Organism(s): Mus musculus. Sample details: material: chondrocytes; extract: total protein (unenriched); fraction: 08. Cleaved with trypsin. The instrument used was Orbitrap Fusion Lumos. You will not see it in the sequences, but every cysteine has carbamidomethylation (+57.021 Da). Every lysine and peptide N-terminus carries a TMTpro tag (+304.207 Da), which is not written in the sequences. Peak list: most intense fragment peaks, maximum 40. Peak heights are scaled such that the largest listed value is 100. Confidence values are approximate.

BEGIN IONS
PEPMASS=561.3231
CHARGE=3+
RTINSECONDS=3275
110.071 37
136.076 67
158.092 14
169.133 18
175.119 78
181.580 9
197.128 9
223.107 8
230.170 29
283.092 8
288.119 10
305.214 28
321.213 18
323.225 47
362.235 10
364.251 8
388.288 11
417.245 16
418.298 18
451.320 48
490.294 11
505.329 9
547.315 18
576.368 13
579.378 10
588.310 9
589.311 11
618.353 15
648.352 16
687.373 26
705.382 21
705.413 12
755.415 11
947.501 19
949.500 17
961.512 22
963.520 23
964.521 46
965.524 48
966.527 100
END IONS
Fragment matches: 451.320 is y1 +K, 579.378 is y2 +Q, 362.235 is b1 +G, 490.294 is b2 +Q, 547.315 is b3 +G, 618.353 is b4 +A, 705.382 is b5 +S, 687.373 is b5-H2O, 305.214 is cleaved tag
Possible identities: {"GQGASPVAMQK": 0.99}
Theoretical neutral mass: 1680.9478 Da | Mass error: -0.2 ppm | Intensity explained: 20% | Backbone bonds with an ion: 7 of 10 | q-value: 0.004 | Species: Mus musculus | Measured neutral mass: 1680.947 Da | Order taken from the database: P6-M9